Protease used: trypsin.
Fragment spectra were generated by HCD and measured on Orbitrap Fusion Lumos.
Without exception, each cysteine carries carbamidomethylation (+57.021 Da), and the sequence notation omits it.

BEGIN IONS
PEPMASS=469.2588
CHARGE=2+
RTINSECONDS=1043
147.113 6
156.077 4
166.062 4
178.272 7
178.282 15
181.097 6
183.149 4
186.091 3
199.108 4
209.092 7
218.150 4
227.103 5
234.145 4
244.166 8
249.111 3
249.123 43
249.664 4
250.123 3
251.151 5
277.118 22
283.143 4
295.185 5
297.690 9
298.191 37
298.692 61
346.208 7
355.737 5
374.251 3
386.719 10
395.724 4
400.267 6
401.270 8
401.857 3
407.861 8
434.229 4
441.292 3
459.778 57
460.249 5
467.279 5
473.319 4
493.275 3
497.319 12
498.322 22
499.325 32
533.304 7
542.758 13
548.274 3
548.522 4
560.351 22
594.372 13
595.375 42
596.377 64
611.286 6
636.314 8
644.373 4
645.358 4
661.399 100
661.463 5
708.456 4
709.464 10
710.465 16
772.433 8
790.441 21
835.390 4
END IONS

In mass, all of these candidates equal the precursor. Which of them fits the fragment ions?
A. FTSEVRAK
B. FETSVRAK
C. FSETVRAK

Candidate B, FETSVRAK.

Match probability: 0.99
Fragment assignments: y1 147.113 | y2 218.150 | y3 374.251 | y4 473.319 | y5 560.351 | y6 661.399 | y7 790.441 | y7^2 395.724 | b2 277.118 | y6-17 644.373 | y7-18 772.433 | y7-18^2 386.719 | a2 249.123 | precursor-18^2 460.249